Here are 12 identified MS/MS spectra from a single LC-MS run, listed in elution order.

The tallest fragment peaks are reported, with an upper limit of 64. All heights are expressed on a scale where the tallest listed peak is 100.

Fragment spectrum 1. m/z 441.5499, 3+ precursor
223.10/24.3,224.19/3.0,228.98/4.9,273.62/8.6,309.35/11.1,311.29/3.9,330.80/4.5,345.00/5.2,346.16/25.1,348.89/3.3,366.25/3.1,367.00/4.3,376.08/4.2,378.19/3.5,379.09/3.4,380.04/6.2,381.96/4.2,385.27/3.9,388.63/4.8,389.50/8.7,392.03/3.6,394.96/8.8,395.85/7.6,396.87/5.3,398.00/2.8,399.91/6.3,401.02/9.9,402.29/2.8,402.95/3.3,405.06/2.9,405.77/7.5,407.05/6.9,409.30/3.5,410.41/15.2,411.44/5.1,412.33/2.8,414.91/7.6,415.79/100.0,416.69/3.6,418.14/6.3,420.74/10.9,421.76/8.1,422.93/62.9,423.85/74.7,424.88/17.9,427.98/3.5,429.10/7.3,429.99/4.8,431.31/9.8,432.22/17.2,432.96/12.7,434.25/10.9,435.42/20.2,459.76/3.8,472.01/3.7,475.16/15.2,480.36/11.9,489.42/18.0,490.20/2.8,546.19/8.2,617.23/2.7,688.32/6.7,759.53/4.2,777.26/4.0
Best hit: EKVEGYAAEGNR
Confidence: 0.90
PTMs: none
Residues whose order the peaks leave open: E1-Y6, G10-R12
Labelled peaks: 346.16 y_3, 475.16 y_4, 546.19 y_5, 273.62 y_5 2+, 617.23 y_6, 309.35 y_6 2+, 777.26 b_7, 389.50 b_7 2+, 489.42 b_9 2+, 415.79 b_8-H2O 2+, 480.36 b_9-H2O 2+

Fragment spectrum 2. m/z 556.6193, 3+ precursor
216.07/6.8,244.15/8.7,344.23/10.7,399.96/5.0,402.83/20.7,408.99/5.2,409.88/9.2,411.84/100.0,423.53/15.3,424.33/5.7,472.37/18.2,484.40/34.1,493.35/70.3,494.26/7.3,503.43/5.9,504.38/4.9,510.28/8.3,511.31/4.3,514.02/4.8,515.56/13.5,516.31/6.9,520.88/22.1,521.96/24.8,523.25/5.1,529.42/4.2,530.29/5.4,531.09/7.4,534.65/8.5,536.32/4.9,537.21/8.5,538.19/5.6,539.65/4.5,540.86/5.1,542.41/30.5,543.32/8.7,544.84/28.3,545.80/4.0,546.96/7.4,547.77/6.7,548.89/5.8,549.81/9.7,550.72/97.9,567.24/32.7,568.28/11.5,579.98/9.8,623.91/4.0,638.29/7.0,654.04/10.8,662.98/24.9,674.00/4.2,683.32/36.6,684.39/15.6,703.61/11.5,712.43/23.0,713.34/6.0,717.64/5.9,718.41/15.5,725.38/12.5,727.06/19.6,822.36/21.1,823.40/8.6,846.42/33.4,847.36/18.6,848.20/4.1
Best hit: SKQPLEYPSAGSTFR
Confidence: 0.99
PTMs: none
Protein's organism: Eubacterium limosum
Residues whose order the peaks leave open: S1-K2, P4-E6, S12-T13, F14-R15
Labelled peaks: 510.28 y_4, 567.24 y_5, 638.29 y_6, 725.38 y_7, 822.36 y_8, 411.84 y_8 2+, 493.35 y_9 2+, 662.98 y_12 2+, 727.06 y_13 2+, 216.07 b_2, 344.23 b_3, 683.32 b_6, 846.42 b_7, 472.37 b_8 2+, 579.98 b_11 2+, 674.00 b_13 2+, 402.83 y_8-H2O 2+, 484.40 y_9-H2O 2+, 536.32 b_5-H2O, 542.41 b_10-H2O 2+, 550.72 prec-H2O 3+, 568.28 y_5 M+1, 684.39 b_6 M+1, 823.40 y_8 M+1, 847.36 b_7 M+1

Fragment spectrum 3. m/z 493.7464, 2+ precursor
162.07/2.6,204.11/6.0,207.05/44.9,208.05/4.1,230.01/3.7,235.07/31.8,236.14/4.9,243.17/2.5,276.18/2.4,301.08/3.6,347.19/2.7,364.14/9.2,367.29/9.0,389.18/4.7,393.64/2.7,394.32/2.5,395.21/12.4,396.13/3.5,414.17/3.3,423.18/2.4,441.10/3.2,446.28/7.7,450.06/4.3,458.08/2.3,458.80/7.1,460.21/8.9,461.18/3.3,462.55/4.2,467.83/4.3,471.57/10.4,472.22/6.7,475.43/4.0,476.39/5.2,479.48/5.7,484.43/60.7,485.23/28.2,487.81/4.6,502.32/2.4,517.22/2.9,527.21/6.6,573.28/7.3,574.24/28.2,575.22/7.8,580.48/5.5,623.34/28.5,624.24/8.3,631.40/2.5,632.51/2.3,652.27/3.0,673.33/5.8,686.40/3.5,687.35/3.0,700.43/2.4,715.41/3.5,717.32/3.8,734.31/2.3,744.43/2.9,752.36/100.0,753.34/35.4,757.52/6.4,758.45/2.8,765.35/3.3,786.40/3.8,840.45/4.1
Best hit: SFEYALEK
Confidence: 0.99
PTMs: none
Residues whose order the peaks leave open: S1-F2
Labelled peaks: 276.18 y_2, 389.18 y_3, 460.21 y_4, 623.34 y_5, 752.36 y_6, 235.07 b_2, 364.14 b_3, 527.21 b_4, 840.45 b_7, 734.31 y_6-H2O, 207.05 a_2, 484.43 prec-H2O 2+, 461.18 y_4 M+1, 624.24 y_5 M+1, 753.34 y_6 M+1

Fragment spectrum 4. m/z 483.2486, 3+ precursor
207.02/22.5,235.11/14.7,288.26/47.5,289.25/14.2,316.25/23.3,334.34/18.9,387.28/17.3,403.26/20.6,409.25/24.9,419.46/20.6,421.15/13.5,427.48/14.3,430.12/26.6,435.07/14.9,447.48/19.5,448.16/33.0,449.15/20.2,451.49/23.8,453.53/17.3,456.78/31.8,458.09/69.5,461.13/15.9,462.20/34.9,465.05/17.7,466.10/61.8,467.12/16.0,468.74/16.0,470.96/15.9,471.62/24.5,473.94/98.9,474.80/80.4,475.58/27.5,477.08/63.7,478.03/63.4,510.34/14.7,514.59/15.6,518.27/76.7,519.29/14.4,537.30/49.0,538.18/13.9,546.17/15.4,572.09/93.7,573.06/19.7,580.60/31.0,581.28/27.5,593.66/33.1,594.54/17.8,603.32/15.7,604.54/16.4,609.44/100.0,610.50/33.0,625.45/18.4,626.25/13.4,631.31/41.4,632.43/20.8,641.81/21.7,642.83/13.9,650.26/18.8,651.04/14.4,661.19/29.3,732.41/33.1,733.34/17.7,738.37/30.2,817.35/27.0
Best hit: TEDKTELLDDLR
Confidence: 0.99
PTMs: none
Protein's organism: Eubacterium limosum
Residues whose order the peaks leave open: T1-E2, D3-L7, L11-R12
Labelled peaks: 288.26 y_2, 403.26 y_3, 518.27 y_4, 631.31 y_5, 609.44 y_10 2+, 817.35 b_7, 409.25 b_7 2+, 466.10 b_8 2+, 580.60 b_10 2+, 519.29 y_4 M+1, 632.43 y_5 M+1

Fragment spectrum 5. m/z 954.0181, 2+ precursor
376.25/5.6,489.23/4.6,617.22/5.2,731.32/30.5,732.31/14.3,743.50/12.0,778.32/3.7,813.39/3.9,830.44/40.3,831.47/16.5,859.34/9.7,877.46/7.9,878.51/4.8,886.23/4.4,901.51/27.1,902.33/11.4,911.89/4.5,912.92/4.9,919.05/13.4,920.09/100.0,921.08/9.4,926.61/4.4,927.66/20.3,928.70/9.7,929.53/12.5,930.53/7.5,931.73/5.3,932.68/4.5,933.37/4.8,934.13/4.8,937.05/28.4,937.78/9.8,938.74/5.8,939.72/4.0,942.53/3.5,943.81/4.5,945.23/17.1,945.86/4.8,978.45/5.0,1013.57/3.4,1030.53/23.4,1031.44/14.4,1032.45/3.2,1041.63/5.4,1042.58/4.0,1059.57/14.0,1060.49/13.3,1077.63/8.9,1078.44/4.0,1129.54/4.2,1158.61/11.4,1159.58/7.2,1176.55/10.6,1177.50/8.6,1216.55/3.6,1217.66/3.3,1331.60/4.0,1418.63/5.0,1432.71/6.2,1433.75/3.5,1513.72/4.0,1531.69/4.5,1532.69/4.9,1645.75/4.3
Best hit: LYVVTDSVTVVNQLNSR
Confidence: 0.99
PTMs: none
Residues whose order the peaks leave open: L1-V4, L14-N15, S16-R17
Labelled peaks: 489.23 y_4, 617.22 y_5, 731.32 y_6, 830.44 y_7, 929.53 y_8, 1030.53 y_9, 1129.54 y_10, 1216.55 y_11, 1331.60 y_12, 1432.71 y_13, 778.32 b_7, 877.46 b_8, 978.45 b_9, 1077.63 b_10, 1176.55 b_11, 1418.63 b_13, 1645.75 b_15, 813.39 y_7-NH3, 1013.57 y_9-NH3, 859.34 b_8-H2O, 1059.57 b_10-H2O, 1158.61 b_11-H2O, 945.23 prec-H2O 2+, 732.31 y_6 M+1, 831.47 y_7 M+1, 878.51 b_8 M+1, 930.53 y_8 M+1, 1031.44 y_9 M+1, 1078.44 b_10 M+1, 1159.58 b_11-H2O M+1, 1177.50 b_11 M+1, 1217.66 y_11 M+1, 1433.75 y_13 M+1

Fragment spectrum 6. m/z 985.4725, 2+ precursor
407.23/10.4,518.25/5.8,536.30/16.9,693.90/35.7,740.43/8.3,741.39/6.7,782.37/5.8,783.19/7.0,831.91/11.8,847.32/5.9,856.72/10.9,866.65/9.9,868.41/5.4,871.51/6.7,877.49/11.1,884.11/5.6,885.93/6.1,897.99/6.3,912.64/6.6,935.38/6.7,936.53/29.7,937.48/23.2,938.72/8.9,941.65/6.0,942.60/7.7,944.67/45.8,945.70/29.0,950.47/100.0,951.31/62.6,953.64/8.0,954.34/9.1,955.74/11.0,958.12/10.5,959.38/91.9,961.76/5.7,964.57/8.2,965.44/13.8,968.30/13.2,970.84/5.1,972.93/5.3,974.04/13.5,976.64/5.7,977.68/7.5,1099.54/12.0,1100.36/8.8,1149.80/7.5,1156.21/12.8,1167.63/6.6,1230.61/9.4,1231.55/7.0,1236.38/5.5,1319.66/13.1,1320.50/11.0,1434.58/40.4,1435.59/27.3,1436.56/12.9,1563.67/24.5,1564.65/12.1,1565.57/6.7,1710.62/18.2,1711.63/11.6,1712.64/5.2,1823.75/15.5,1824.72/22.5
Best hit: SFFSDRPVYGYDEFIK
Confidence: 0.99
PTMs: none
Residues whose order the peaks leave open: S1-F2, F3-D5, P7-V8, G10-Y11
Labelled peaks: 407.23 y_3, 536.30 y_4, 871.51 y_7, 1230.61 y_10, 693.90 y_11 2+, 868.41 y_14 2+, 740.43 b_6, 936.53 b_8, 1099.54 b_9, 1319.66 b_11, 1434.58 b_12, 1563.67 b_13, 782.37 b_13 2+, 1710.62 b_14, 1823.75 b_15, 912.64 b_15 2+, 518.25 y_4-H2O, 976.64 prec-H2O 2+, 1100.36 b_9 M+1, 1231.55 y_10 M+1, 1320.50 b_11 M+1, 1435.59 b_12 M+1, 1564.65 b_13 M+1, 1711.63 b_14 M+1

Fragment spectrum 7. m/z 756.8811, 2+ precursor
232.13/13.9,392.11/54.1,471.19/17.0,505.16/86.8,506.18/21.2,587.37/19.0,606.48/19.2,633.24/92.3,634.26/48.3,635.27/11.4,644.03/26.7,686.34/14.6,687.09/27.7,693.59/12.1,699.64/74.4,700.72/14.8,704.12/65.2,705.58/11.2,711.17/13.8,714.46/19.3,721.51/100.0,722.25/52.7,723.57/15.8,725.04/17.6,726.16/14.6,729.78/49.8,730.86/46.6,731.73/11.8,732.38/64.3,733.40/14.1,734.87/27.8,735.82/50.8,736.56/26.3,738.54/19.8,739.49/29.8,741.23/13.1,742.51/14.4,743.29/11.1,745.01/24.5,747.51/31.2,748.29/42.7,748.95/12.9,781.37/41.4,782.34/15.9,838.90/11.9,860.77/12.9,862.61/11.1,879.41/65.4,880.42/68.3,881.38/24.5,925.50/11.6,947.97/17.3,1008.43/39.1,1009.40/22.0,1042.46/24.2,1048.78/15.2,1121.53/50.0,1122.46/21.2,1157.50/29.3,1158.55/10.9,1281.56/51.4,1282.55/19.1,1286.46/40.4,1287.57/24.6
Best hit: LIEDYFVQLC[+57.0215]GR
Confidence: 0.99
PTMs: carbamidomethylation on C10
Residues whose order the peaks leave open: G11-R12
Labelled peaks: 232.13 y_2, 392.11 y_3, 505.16 y_4, 633.24 y_5, 732.38 y_6, 879.41 y_7, 1042.46 y_8, 1157.50 y_9, 1286.46 y_10, 644.03 y_10 2+, 471.19 b_4, 781.37 b_6, 880.42 b_7, 1008.43 b_8, 1121.53 b_9, 1281.56 b_10, 748.29 prec-H2O 2+, 506.18 y_4 M+1, 733.40 y_6 M+1, 782.34 b_6 M+1, 881.38 b_7 M+1, 1009.40 b_8 M+1, 1122.46 b_9 M+1, 1158.55 y_9 M+1, 1282.55 b_10 M+1, 1287.57 y_10 M+1

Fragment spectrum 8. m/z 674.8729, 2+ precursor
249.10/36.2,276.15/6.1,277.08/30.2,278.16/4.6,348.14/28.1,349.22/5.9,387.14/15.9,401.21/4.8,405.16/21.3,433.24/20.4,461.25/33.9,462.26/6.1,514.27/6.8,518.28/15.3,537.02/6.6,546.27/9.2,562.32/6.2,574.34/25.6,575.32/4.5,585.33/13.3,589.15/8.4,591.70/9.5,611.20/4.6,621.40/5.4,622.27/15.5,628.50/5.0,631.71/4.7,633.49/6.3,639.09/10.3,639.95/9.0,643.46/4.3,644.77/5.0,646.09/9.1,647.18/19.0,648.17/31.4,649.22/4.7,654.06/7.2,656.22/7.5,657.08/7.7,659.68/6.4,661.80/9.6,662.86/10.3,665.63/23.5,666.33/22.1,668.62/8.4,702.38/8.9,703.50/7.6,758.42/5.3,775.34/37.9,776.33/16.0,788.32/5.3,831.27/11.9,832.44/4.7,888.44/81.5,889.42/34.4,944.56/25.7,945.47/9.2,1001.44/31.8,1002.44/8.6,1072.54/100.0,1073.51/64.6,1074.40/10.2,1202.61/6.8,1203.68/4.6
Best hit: YIAIIQELEEK
Confidence: 0.99
PTMs: none
Residues whose order the peaks leave open: Y1-I2
Labelled peaks: 276.15 y_2, 405.16 y_3, 518.28 y_4, 647.18 y_5, 775.34 y_6, 888.44 y_7, 1001.44 y_8, 1072.54 y_9, 277.08 b_2, 348.14 b_3, 461.25 b_4, 574.34 b_5, 702.38 b_6, 831.27 b_7, 944.56 b_8, 1202.61 b_10, 387.14 y_3-H2O, 758.42 y_6-NH3, 249.10 a_2, 433.24 a_4, 546.27 a_5, 665.63 prec-H2O 2+, 462.26 b_4 M+1, 575.32 b_5 M+1, 776.33 y_6 M+1, 832.44 b_7 M+1, 889.42 y_7 M+1, 945.47 b_8 M+1, 1002.44 y_8 M+1, 1203.68 b_10 M+1

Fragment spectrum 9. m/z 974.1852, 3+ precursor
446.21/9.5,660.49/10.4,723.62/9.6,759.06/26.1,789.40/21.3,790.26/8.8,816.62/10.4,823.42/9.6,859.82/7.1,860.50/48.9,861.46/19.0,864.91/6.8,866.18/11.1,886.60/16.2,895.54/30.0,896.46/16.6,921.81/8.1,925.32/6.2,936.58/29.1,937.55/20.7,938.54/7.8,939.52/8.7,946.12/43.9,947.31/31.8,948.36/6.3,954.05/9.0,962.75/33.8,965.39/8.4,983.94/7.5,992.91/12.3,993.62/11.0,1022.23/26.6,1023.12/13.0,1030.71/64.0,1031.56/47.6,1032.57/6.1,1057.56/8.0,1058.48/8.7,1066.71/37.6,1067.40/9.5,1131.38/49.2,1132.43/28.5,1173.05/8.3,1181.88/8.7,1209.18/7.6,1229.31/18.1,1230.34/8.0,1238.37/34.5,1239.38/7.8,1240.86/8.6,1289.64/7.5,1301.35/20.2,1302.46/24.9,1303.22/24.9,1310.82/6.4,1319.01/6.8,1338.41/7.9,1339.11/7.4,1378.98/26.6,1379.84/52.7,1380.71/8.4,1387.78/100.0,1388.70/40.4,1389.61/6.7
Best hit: NAVRPGEVLPNGQIADSATGIAETLEAVK
Confidence: 0.99
PTMs: none
Residues whose order the peaks leave open: N1-V3, P5-V8, P10-I14, G20-I21, E26-A27
Labelled peaks: 446.21 y_4, 660.49 y_6, 789.40 y_7, 860.50 y_8, 1030.71 y_10, 1289.64 y_13, 992.91 y_20 2+, 1240.86 y_25 2+, 1319.01 y_26 2+, 823.42 b_8, 936.58 b_9, 723.62 b_14 2+, 759.06 b_15 2+, 816.62 b_16 2+, 859.82 b_17 2+, 895.54 b_18 2+, 946.12 b_19 2+, 1066.71 b_22 2+, 1131.38 b_23 2+, 1181.88 b_24 2+, 1238.37 b_25 2+, 1338.41 b_27 2+, 1387.78 b_28 2+, 983.94 y_20-H2O 2+, 886.60 b_18-H2O 2+, 1022.23 b_21-H2O 2+, 1057.56 b_22-H2O 2+, 1229.31 b_25-H2O 2+, 1378.98 b_28-H2O 2+, 790.26 y_7 M+1, 861.46 y_8 M+1, 937.55 b_9 M+1, 1031.56 y_10 M+1

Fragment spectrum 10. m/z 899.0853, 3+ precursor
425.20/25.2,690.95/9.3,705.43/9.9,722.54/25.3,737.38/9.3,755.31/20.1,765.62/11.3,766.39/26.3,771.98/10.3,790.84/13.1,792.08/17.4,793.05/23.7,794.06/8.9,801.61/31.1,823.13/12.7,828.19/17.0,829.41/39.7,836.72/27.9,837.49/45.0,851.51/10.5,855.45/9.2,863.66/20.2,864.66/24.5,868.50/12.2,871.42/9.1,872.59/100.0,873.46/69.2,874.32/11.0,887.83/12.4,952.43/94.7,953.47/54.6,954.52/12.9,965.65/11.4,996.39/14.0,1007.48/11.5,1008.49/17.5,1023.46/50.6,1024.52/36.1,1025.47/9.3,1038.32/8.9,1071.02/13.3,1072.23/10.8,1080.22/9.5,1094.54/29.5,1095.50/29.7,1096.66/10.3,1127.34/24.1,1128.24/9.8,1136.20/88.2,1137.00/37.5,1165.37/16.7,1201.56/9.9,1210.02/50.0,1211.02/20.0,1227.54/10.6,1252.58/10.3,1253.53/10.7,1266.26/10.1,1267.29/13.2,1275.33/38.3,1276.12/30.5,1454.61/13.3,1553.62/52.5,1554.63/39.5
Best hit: YPDC[+57.0215]QVHVLDSESAAAGEDLLFMK
Confidence: 0.99
PTMs: carbamidomethylation on C4
Residues whose order the peaks leave open: Y1-D10, S11-E12, S13-A14, G17-E18, D19-L21
Labelled peaks: 425.20 y_3, 766.39 y_6, 952.43 y_8, 1023.46 y_9, 1094.54 y_10, 1252.58 y_12, 1227.54 b_10, 722.54 b_12 2+, 801.61 b_14 2+, 836.72 b_15 2+, 872.59 b_16 2+, 965.65 b_18 2+, 1136.20 b_21 2+, 1210.02 b_22 2+, 1275.33 b_23 2+, 1007.48 y_19-H2O 2+, 1095.50 b_9-NH3, 953.47 y_8 M+1, 1024.52 y_9 M+1, 1096.66 b_9-NH3 M+1

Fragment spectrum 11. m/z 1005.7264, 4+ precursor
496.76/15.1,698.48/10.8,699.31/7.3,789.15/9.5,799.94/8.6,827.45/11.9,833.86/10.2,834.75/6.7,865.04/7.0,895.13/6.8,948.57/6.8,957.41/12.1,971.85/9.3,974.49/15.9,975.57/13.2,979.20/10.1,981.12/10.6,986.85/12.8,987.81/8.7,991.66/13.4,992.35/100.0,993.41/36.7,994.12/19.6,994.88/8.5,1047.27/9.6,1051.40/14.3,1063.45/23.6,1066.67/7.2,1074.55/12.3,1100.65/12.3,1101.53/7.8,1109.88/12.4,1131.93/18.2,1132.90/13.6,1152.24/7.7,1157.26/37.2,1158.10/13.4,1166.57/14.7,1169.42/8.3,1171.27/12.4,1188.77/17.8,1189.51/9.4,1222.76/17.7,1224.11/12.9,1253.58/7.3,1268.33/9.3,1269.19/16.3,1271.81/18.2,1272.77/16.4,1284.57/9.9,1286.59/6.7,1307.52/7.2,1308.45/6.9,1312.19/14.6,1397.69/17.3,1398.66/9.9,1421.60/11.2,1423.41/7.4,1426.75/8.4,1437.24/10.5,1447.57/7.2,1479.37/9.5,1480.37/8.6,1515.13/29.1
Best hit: VLNNVMGVENVDISC[+57.0215]LDEDTIIVADDLAPSDTAQMDK
Confidence: 0.90
PTMs: carbamidomethylation on C15
Residues whose order the peaks leave open: V1-V8, E9-V11, S14-C15, E18-T20, V23-A24, D25-L27, S30-K37
Labelled peaks: 895.13 y_8, 992.35 y_9, 496.76 y_9 2+, 1063.45 y_10, 1074.55 y_20 2+, 1131.93 y_21 2+, 1188.77 y_22 2+, 1312.19 y_24 2+, 827.45 b_8, 1169.42 b_11, 1284.57 b_12, 1397.69 b_13, 1109.88 b_20 2+, 1222.76 b_22 2+, 1307.52 b_24 2+, 1479.37 b_27 2+, 1515.13 b_28 2+, 974.49 y_9-H2O, 1100.65 b_20-H2O 2+, 1157.26 b_21-H2O 2+, 993.41 y_9 M+1, 1398.66 b_13 M+1

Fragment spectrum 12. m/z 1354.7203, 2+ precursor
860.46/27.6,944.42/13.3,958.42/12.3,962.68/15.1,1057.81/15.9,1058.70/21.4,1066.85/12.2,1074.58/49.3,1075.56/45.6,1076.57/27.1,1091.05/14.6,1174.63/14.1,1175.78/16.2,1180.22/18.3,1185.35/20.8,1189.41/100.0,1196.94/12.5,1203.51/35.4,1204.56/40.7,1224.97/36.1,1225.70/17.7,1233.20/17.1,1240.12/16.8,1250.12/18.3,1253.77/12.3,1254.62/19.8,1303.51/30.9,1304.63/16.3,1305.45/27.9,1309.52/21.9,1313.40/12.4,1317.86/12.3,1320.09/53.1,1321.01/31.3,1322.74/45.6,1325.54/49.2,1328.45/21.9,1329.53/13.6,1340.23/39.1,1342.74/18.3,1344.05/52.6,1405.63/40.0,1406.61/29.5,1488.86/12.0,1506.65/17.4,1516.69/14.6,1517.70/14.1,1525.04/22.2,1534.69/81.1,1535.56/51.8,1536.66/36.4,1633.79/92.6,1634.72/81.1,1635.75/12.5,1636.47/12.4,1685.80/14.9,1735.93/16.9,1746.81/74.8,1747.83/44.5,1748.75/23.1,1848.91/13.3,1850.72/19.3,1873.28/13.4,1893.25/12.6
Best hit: LFAPLYGSIIVETTETLDDAELIGK
Confidence: 0.90
PTMs: none
Residues whose order the peaks leave open: L1-I9, D18-K25
Labelled peaks: 860.46 y_8, 1074.58 y_10, 1203.51 y_11, 1304.63 y_12, 1405.63 y_13, 1534.69 y_14, 1633.79 y_15, 1746.81 y_16, 1174.63 b_11, 1735.93 b_16, 1848.91 b_17, 1516.69 y_14-H2O, 944.42 b_9-H2O, 1406.61 y_13 M+1, 1535.56 y_14 M+1, 1747.83 y_16 M+1

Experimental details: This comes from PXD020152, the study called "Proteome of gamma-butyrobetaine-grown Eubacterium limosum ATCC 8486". Material from Eubacterium limosum was analysed. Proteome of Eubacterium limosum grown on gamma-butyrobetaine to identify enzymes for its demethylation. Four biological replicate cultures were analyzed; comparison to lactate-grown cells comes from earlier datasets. The sample: strain: ATCC 8486; genome: CP019962.1; material: cells; treatment: gamma-butyrobetaine as growth substrate; dose: 50 mM; medium: defined anaerobic low salt medium. Proteolysis was carried out with trypsin. The instrument in this experiment was Orbitrap Fusion. Low-resolution MS/MS; allow 0.5 m/z on fragment masses.